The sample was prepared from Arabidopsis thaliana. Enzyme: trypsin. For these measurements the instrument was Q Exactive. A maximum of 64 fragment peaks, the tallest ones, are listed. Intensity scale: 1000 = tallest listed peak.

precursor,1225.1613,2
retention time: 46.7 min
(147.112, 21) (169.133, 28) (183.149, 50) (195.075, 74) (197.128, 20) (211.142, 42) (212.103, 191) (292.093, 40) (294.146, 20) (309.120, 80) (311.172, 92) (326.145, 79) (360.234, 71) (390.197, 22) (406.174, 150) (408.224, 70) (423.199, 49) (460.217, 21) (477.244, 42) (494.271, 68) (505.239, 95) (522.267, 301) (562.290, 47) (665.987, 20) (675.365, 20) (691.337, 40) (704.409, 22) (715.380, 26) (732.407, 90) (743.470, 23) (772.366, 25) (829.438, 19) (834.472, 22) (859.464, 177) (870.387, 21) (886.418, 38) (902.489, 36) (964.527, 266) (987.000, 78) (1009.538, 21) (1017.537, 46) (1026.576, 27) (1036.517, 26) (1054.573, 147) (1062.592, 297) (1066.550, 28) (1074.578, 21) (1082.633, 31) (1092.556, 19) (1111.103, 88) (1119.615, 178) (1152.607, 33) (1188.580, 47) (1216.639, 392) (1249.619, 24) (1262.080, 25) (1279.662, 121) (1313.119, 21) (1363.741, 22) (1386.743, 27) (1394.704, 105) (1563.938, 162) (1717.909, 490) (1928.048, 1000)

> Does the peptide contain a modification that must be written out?
No, none to report.

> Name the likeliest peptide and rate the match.
NPNPVPIPLIDVNYLVESDGRK
Estimated confidence: 99%

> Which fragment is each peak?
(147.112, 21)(y1) (169.133, 28)(internal PV-CO) (183.149, 50)(internal PI-CO) (195.075, 74)(b2-NH3) (197.128, 20)(internal PV) (211.142, 42)(internal PI) (212.103, 191)(b2) (292.093, 40)(none) (294.146, 20)(none) (309.120, 80)(b3-NH3) (311.172, 92)(internal NPV) (326.145, 79)(b3) (360.234, 71)(y3) (390.197, 22)(none) (406.174, 150)(b4-NH3) (408.224, 70)(internal PNPV) (423.199, 49)(b4) (460.217, 21)(none) (477.244, 42)(none) (494.271, 68)(a5) (505.239, 95)(b5-NH3) (522.267, 301)(b5) (562.290, 47)(y5) (665.987, 20)(none) (675.365, 20)(none) (691.337, 40)(y6) (704.409, 22)(a7) (715.380, 26)(b7-NH3) (732.407, 90)(b7) (743.470, 23)(none) (772.366, 25)(none) (829.438, 19)(none) (834.472, 22)(none) (859.464, 177)(y15^2+) (870.387, 21)(none) (886.418, 38)(none) (902.489, 36)(none) (964.527, 266)(y17^2+) (987.000, 78)(none) (1009.538, 21)(none) (1017.537, 46)(none) (1026.576, 27)(none) (1036.517, 26)(none) (1054.573, 147)(none) (1062.592, 297)(y19^2+) (1066.550, 28)(y9) (1074.578, 21)(none) (1082.633, 31)(none) (1092.556, 19)(none) (1111.103, 88)(y20-NH3^2+) (1119.615, 178)(y20^2+) (1152.607, 33)(none) (1188.580, 47)(none) (1216.639, 392)(parent-NH3^2+) (1249.619, 24)(none) (1262.080, 25)(none) (1279.662, 121)(y11) (1313.119, 21)(none) (1363.741, 22)(none) (1386.743, 27)(none) (1394.704, 105)(y12) (1563.938, 162)(none) (1717.909, 490)(y15) (1928.048, 1000)(y17)

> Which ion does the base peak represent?
m/z 1928.048 is identified as y17, representing the last 17 residues (PIPLIDVNYLVESDGRK), charge 1+.

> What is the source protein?
(thale cress) hypothetical protein (AT9943_LOCUS9383, A0A7G2EKA0), residues 93 to 114; number of other genes with the same peptide: 2.

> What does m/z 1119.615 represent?
That peak, m/z 1119.615, is y20^2+: the last 20 residues (NPVPIPLIDVNYLVESDGRK), charge 2+.

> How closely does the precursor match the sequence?
By calculation the m/z is 1225.1579, which means an error of +2.8 ppm.